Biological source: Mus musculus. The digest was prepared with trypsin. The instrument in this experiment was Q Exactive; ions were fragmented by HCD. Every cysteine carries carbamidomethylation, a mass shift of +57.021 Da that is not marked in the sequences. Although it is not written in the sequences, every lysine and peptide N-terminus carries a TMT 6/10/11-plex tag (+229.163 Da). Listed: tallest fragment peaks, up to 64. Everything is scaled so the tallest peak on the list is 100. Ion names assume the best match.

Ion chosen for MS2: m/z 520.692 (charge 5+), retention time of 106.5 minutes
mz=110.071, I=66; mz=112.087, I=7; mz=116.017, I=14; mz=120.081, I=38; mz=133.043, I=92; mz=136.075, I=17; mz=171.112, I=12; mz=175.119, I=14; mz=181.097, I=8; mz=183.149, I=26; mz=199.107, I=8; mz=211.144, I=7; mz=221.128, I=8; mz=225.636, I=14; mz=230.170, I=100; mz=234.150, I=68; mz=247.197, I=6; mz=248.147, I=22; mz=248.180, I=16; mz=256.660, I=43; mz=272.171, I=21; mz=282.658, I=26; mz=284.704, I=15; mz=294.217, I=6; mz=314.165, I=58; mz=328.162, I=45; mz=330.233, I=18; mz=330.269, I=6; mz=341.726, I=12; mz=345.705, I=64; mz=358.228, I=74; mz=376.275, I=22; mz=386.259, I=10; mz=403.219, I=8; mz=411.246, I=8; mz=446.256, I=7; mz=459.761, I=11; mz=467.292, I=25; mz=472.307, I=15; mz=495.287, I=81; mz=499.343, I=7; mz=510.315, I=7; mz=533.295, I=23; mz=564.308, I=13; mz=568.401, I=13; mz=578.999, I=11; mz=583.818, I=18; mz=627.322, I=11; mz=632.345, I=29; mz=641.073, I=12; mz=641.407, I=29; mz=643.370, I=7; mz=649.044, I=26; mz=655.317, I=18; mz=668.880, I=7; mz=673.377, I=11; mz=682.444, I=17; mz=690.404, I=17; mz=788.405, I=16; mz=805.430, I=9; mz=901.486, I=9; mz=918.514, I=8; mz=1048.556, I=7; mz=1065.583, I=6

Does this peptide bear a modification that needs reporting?
No, none.

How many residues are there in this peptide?
Number of residues: 17.

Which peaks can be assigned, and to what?
y1 +R (175.12), y2 +P (272.17), y5 +YVR (690.40), y5++ (345.71), y6 +D (805.43), y6++ (403.22), y7 +L (918.51), y7++ (459.76), y8 +F (1065.58), y8++ (533.30), y9++ +T (583.82), y10++ +P (632.35), y12+++ +KN (579.00), y14+++ +PL (649.04), b1 +Q (358.23), b2 +H (495.29), b2++ (248.15), b3 +C (655.32), b3++ (328.16), b7++ (668.88), b7+++ (446.26), y3-NH3 (411.25), y4-NH3 (510.32), y5-NH3 (673.38), y6-NH3 (788.41), y7-NH3 (901.49), y8-NH3 (1048.56), a1 (330.23), a2 (467.29), a3 (627.32), PT-CO internal (171.11), PT-H2O internal (181.10), PL-CO internal (183.15), PT internal (199.11), PL internal (211.14), KN internal (472.31), PLK internal (568.40), PLKN internal (682.44), imm. H (110.07), imm. R-NH3 (112.09), imm. F (120.08), imm. C(cam) (133.04), imm. Y (136.08), whole tag (230.17)

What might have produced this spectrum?
QHCPLKNPTFLDYVRPR
Confidence: secure

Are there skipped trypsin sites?
The sequence shows 1: after K6.

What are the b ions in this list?
b1, b2, b3 and b7.